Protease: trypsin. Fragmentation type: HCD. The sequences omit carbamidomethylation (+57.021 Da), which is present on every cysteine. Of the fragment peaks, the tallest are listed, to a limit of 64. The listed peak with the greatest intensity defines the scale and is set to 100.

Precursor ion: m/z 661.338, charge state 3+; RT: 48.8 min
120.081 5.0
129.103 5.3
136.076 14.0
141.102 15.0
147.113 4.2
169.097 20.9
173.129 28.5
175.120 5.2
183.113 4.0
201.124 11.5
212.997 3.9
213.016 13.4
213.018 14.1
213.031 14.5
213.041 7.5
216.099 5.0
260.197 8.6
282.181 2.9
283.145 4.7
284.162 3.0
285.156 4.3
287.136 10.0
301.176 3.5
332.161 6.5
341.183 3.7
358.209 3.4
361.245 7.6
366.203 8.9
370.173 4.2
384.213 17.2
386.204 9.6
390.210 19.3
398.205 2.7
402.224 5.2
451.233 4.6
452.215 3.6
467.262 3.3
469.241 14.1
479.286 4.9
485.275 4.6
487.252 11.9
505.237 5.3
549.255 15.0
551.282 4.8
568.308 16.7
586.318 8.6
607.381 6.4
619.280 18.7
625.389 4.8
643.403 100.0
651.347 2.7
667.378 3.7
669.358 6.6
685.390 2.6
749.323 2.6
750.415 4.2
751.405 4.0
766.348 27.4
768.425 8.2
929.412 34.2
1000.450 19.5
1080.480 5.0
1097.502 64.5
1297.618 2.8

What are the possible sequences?
TVTNAVVTVPAYFNDSQR - 99%

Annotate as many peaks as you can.
120.08  imm(F)
136.08  imm(Y)
141.10  int PA-CO
169.10  int PA
173.13  a2
175.12  y1
183.11  b2-H2O
201.12  b2
216.10  int TN
284.16  b3-H2O
285.16  int NAV
287.14  int TNA
332.16  int PAY
386.20  int VTNA
390.21  y3
398.21  b4-H2O
469.24  b5-H2O
487.25  b5
505.24  y4
549.26  y9^2
568.31  b6-H2O
586.32  b6
619.28  y5
667.38  b7-H2O
685.39  b7
749.32  y6-NH3
766.35  y6
768.43  b8-H2O
929.41  y7
1000.45  y8
1080.48  y9-NH3
1097.50  y9
1297.62  y11

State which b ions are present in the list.
b2, b5, b6 and b7.

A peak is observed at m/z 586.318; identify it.
m/z 586.318 represents b6, namely the first 6 residues (TVTNAV), charge 1+.